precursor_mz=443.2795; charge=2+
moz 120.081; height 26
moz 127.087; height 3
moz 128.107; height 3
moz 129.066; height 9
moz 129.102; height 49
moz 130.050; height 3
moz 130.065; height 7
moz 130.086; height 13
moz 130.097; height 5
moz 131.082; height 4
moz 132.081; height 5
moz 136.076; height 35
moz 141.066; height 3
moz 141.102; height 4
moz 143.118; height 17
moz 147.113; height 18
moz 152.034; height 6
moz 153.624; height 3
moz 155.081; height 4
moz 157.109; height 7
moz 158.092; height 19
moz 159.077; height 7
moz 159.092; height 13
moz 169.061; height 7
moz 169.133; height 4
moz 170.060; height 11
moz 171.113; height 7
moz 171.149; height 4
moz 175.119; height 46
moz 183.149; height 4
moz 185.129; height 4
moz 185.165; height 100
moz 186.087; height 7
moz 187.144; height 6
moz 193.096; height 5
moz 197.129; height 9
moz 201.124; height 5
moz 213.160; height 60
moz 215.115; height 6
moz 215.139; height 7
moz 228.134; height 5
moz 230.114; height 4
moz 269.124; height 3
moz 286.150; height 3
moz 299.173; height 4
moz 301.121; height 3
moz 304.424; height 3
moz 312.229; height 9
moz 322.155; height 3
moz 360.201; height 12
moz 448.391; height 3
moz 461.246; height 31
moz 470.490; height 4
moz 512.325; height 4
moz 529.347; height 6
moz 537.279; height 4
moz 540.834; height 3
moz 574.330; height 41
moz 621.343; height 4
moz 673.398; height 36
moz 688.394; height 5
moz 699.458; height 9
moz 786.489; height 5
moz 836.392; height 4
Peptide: VLVLTGAGR
Estimated confidence: very strong
Mods: none | Precursor mass error: +0.1 ppm | Bond coverage: 6 of 8 | Measured neutral mass: 884.544 Da | Residues whose order the peaks leave open: G6-G8
Interpreted peaks:
- 129.066: internal-GA
- 131.082: internal-TG-CO
- 141.066: internal-TG-H2O
- 157.109: y1-H2O
- 158.092: y1-NH3
- 159.077: internal-TG
- 175.119: y1
- 185.165: a2
- 186.087: internal-GAG
- 187.144: internal-LT-CO
- 197.129: internal-LT-H2O
- 213.160: b2
- 215.115: y2-NH3
- 215.139: internal-LT
- 230.114: internal-TGA
- 286.150: y3-NH3
- 312.229: b3
- 360.201: y4
- 461.246: y5
- 574.330: y6
- 673.398: y7
- 786.489: y8

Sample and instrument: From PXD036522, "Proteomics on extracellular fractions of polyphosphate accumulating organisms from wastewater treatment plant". Sample conditions: organism: polyphosphate accumulating organism enrichment (Ca. Accumulibacter, Dechloromonas); material: extracellular polymeric substances of enrichment biomass; treatment: 13C-acetate labelling; medium: mineral medium with acetate and yeast extract; setting: anaerobic-aerobic sequencing batch reactor, end of aerobic phase; extract: alkaline EPS extraction (0.1 M NaOH, 80 °C). Proteolytic enzyme: trypsin. The peptide ions were fragmented by HCD; the mass spectrometer was Q Exactive.